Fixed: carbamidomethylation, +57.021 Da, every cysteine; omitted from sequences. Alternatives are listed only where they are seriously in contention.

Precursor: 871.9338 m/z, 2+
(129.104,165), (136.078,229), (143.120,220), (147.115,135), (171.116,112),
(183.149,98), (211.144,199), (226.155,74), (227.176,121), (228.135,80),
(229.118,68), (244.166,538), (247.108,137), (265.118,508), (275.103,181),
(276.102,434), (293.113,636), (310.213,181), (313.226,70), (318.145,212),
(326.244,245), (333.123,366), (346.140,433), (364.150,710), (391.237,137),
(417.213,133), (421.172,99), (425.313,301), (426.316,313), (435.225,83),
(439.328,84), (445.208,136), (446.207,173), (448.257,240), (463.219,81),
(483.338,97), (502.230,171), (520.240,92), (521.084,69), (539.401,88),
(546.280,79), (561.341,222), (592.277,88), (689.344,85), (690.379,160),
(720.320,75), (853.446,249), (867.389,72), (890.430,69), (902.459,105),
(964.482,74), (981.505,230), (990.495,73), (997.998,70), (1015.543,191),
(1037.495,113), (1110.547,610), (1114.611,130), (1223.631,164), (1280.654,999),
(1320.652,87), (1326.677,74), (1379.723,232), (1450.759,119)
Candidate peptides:
#1 EYAVGIEQYELGFPK 0.99
Modified residues: none
Elemental formula: C82H119N17O25
Intensity explained: 64%
Backbone bonds with an ion: 13 of 14
Species: Photorhabdus laumondii
Measured neutral mass: 1741.853 Da
Order not shown by the fragments: E1-Y2
Peak assignments: 1280.654 y11, 364.150 b3, 293.113 b2, 1110.547 y9, 244.166 y2, 265.118 a2, 346.140 b3-H2O, 853.446 y7, 448.257 y4, 1379.723 y12, 981.505 y8, 136.078 imm(Y), 561.341 y5, 143.120 internal AV-CO, 275.103 b2-H2O, 502.230 b5-H2O, 129.104 y1-H2O, 1223.631 y10, 690.379 y6, 391.237 y3, 445.208 b4-H2O, 147.115 y1, 1450.759 y13, 171.116 internal AV, 421.172 internal EQY, 520.240 b5, 435.225 a4, 463.219 b4, 228.135 internal AVG, 964.482 y8-NH3, 226.155 y2-H2O, 890.430 b8

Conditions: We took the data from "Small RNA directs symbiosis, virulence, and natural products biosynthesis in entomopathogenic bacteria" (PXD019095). Taxonomy: Photorhabdus laumondii. Enzyme: trypsin. Run on Q Exactive.